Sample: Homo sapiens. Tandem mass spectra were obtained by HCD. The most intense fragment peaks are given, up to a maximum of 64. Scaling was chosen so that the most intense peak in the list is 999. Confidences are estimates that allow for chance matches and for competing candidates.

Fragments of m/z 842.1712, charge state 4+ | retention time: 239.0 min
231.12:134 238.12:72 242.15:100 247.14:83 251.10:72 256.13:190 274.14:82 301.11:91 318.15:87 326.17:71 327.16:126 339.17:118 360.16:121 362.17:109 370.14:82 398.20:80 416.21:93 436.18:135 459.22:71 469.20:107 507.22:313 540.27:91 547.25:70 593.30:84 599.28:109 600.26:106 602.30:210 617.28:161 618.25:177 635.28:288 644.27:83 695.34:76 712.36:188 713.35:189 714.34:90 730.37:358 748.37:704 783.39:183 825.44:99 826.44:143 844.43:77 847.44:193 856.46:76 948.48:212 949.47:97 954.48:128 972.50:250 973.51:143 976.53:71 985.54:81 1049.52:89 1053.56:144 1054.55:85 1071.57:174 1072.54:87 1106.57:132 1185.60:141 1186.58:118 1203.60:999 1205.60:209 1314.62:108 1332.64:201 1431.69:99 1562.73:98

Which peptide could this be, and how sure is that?
#1 TATAASNLIEVFVDGQSVMVEPGTTVLQAC(+57.02)EK | 0.99

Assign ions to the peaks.
436.18 y3 | 507.22 y4 | 635.28 y5 | 318.15 y5++ | 748.37 y6 | 847.44 y7 | 948.48 y8 | 1049.52 y9 | 1106.57 y10 | 1203.60 y11 | 602.30 y11++ | 1332.64 y12 | 1431.69 y13 | 1562.73 y14 | 274.14 b3 | 416.21 b5 | 617.28 b7 | 730.37 b8 | 972.50 b10 | 1071.57 b11 | 618.25 y5-NH3 | 1185.60 y11-H2O | 1186.58 y11-NH3 | 593.30 y11-H2O++ | 1314.62 y12-H2O | 256.13 b3-H2O | 327.16 b4-H2O | 398.20 b5-H2O | 599.28 b7-H2O | 600.26 b7-NH3 | 712.36 b8-H2O | 713.35 b8-NH3 | 825.44 b9-H2O | 826.44 b9-NH3 | 954.48 b10-H2O | 1053.56 b11-H2O | 1054.55 b11-NH3 | 231.12 internal VM | 242.15 internal LQ | 247.14 internal VF | 301.11 internal DGQ | 326.17 internal VEP | 360.16 internal MVE | 362.17 internal FVD

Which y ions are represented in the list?
y3, y4, y5, y6, y7, y8, y9, y10, y11, y12, y13 and y14.

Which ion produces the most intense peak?
m/z 1203.60 is due to y11, that is, the last 11 residues (PGTTVLQACEK), charge 1+.